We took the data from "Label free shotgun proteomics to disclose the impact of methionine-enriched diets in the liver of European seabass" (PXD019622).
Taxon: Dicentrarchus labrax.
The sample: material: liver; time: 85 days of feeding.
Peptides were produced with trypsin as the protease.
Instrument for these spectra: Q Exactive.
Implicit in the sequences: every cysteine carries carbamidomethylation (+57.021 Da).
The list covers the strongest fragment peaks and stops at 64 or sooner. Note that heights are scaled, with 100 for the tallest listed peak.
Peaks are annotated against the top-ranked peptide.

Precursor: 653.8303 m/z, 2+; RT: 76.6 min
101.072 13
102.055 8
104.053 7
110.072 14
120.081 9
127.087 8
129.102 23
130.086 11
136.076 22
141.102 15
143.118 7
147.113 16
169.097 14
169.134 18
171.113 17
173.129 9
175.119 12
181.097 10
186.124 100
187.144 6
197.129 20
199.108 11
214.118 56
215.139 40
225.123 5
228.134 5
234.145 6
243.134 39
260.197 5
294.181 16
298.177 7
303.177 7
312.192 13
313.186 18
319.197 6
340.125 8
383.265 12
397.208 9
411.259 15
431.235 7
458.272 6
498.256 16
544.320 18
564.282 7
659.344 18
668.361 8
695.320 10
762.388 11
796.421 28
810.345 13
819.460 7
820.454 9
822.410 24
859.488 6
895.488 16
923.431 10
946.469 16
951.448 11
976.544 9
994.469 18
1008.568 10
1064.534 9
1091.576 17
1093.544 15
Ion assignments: 147.113 -> y1 | 319.197 -> y3 | 564.282 -> y5 | 695.320 -> y6 | 810.345 -> y7 | 923.431 -> y8 | 994.469 -> y9 | 1093.544 -> y10 | 214.118 -> b2 | 313.186 -> b3 | 129.102 -> y1-H2O | 130.086 -> y1-NH3 | 186.124 -> a2 | 383.265 -> internal VVAL | 104.053 -> immonium M
Top candidate: NVVALDMNMATK
Confidence: very high, 99%
Competing matches: none in contention
Calculated mass: 1305.6421 Da
Precursor mass error: +3.0 ppm
Share of listed intensity explained: 34%
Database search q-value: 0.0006
From protein: Low density lipoprotein receptor a (ldlra, A0A8C4IPA3)
Organism: Dicentrarchus labrax
Observed mass: 1305.646 Da
Residues the ladder does not order: N1-V2, N8-M9, A10-T11